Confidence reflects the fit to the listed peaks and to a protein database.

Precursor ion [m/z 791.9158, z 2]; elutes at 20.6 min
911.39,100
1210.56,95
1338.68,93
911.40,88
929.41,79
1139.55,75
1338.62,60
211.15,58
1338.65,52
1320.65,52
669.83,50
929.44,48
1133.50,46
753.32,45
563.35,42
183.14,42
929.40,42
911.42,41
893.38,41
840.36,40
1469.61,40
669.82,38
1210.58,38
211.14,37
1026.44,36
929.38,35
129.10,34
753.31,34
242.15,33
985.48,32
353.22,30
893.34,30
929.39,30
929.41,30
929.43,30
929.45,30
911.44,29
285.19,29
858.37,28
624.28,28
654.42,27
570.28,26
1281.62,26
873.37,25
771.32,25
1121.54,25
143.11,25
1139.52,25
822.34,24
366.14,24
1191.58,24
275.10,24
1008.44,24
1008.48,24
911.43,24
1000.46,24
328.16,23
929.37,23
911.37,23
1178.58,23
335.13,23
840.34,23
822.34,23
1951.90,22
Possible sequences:
1) ESHTGTSASAPLAAGII | confident, 99%
Formula: C67H111N19O25
Calculated monoisotopic mass: 1581.7999 Da
Error: +10.9 ppm
Share of listed intensity explained: 29%
From protein: Furin (FURIN, P09958)
Species: Homo sapiens
Precursor neutral mass: 1581.817 Da
Order not fixed by the main ion series: E1-A8
Peak assignments:
242.15 internal-AGI
353.22 internal-APLA
570.28 b12++
654.42 y7+
669.82 b15++
753.32 b8-H2O+
771.32 b8+
840.34 b9-H2O+
858.37 b9+
911.39 b10-H2O+
929.40 b10+
1008.44 b11-H2O+
1026.44 b11+
1121.54 b12-H2O+
1139.52 b12+
1210.56 b13+
1281.62 b14+
1338.62 b15+

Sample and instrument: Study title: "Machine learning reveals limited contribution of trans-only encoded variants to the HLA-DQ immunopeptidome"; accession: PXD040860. Species of origin: Homo sapiens. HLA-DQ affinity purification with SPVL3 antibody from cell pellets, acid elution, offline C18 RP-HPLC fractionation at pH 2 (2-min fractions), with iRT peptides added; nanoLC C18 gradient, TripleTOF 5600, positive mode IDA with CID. Protease digestion: not performed. Instrument of acquisition: TripleTOF 5600.